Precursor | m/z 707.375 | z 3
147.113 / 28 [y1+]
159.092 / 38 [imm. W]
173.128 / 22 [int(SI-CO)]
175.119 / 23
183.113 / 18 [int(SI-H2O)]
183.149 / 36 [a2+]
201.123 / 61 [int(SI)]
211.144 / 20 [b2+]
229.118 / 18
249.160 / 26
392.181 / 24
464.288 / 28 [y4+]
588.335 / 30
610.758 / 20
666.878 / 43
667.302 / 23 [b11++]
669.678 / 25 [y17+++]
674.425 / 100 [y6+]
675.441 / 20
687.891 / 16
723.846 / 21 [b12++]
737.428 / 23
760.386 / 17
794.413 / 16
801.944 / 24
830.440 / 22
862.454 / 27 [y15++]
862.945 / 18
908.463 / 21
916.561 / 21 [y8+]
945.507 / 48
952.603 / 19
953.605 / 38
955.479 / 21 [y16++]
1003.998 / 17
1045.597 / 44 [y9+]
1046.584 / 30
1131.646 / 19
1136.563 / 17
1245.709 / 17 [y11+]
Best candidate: IPWHM[Oxidation]GHSIEEIPIFGLK
Probability correct: 99%
Modified residues: oxidation on M5; Calculated mass: 2119.0925 Da; Intensity explained: 50%; Backbone bonds with an ion: 10 of 17; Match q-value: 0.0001; Species: Homo sapiens; Measured neutral mass: 2119.103 Da

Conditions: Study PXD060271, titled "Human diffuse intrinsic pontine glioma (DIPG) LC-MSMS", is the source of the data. Organism(s): Homo sapiens. The sample: material: cells; extract: anti-Flag immunoprecipitation. Protein cleavage by trypsin. MS instrument: Q Exactive HF | fragmentation: HCD.